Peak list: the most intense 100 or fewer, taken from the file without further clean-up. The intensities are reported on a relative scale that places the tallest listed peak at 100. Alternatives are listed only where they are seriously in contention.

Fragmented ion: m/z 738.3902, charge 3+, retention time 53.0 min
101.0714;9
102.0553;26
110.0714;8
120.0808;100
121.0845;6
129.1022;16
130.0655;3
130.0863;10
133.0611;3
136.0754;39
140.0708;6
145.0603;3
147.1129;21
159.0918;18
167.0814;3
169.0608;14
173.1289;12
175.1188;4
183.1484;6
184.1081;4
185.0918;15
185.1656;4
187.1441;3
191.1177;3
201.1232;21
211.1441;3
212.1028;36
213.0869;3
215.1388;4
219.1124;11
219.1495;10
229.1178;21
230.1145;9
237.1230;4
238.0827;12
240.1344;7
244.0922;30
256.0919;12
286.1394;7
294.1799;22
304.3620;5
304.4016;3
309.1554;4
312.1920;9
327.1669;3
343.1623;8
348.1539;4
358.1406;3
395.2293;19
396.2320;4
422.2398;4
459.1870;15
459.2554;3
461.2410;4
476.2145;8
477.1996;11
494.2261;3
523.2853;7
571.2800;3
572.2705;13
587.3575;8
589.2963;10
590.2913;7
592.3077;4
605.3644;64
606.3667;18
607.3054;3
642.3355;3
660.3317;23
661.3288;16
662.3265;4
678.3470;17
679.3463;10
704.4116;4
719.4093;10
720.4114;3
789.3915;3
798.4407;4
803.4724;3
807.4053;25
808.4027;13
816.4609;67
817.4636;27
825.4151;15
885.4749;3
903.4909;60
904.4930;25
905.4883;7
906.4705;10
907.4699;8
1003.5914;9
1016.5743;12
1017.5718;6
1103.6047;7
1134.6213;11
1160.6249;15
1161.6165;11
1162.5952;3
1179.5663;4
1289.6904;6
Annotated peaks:
y1 147.1129
y2 294.1799
y3 395.2293
y5 605.3644
y6 719.4093
y7 816.4609
y8 903.4909
y9 1016.5743
y10 1103.6047
y11 1160.6249
y12 1289.6904
b2 230.1145
b4 494.2261
b5 607.3054
b6 678.3470
b7 825.4151
y1-H2O 129.1022
y1-NH3 130.0863
y5-H2O 587.3575
y7-H2O 798.4407
y8-H2O 885.4749
b2-H2O 212.1028
b2-NH3 213.0869
b4-H2O 476.2145
b4-NH3 477.1996
b5-H2O 589.2963
b5-NH3 590.2913
b6-H2O 660.3317
b7-H2O 807.4053
b8-H2O 906.4705
b11-H2O 1179.5663
a1 101.0714
internal GS 145.0603
internal SP-H2O 167.0814
internal SL-CO 173.1289
internal PI-CO 183.1484
internal SP 185.0918
internal TI-CO 187.1441
internal AF-CO 191.1177
internal SL 201.1232
internal PI 211.1441
internal TI 215.1388
internal AF 219.1124
internal VE 229.1178
internal VEG 286.1394
internal PNP 309.1554
internal PIT 312.1920
internal PNPI 422.2398
internal PNPIT 523.2853
imm(E) 102.0553
imm(F) 120.0808
imm(Y) 136.0754
imm(F) isotope 121.0845
y3 isotope 396.2320
y5 isotope 606.3667
b6-H2O isotope 661.3288
b6-H2O 2nd isotope 662.3265
b6 isotope 679.3463
y6 isotope 720.4114
b7-H2O isotope 808.4027
y7 isotope 817.4636
y8 isotope 904.4930
y8 2nd isotope 905.4883
b8-H2O isotope 907.4699
y9 isotope 1017.5718
Assignment: QTYTIAFVEGSLSPNPITFK
Certainty: about even
Other contenders: QTYTIAFVEGSLSPNPLTFK [about even]
Measured neutral mass: 2212.149 Da

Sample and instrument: Species sampled: Prorocentrum donghaiense. Sample conditions: material: cells (field phytoplankton); setting: coastal sea, dinoflagellate bloom area; extract: tryptic peptides, high-pH reversed-phase fraction. Proteins were proteolysed with trypsin. Spectra from Q Exactive HF, fragmentation method HCD.